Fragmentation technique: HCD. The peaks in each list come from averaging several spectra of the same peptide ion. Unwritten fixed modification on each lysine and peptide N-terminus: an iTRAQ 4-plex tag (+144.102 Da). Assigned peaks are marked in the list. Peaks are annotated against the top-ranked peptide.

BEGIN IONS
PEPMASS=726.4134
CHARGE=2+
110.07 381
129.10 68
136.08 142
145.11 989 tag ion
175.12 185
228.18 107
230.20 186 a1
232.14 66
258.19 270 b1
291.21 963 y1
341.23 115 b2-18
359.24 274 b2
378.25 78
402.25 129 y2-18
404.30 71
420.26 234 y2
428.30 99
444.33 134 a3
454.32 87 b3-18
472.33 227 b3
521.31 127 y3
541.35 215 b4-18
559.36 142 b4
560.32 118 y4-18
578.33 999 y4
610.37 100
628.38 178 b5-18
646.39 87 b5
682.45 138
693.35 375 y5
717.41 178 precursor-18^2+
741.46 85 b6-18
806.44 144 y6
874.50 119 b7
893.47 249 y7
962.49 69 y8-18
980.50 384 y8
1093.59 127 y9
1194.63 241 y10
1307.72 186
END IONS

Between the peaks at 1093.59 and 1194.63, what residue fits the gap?
The spacing comes out at 101.04. That corresponds to threonine (T), residue mass 101.05.

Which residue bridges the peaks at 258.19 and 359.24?
For a gap of 101.05, the match is threonine (T), with residue mass 101.05.

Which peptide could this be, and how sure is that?
1. LTLSSIDGTEK - high

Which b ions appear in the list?
b1, b2, b3, b4, b5 and b7.

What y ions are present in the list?
y1, y2, y3, y4, y5, y6, y7, y8, y9 and y10.

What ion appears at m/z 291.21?
mz=291.21; ion=y1; description=the last residue (K), charge 1+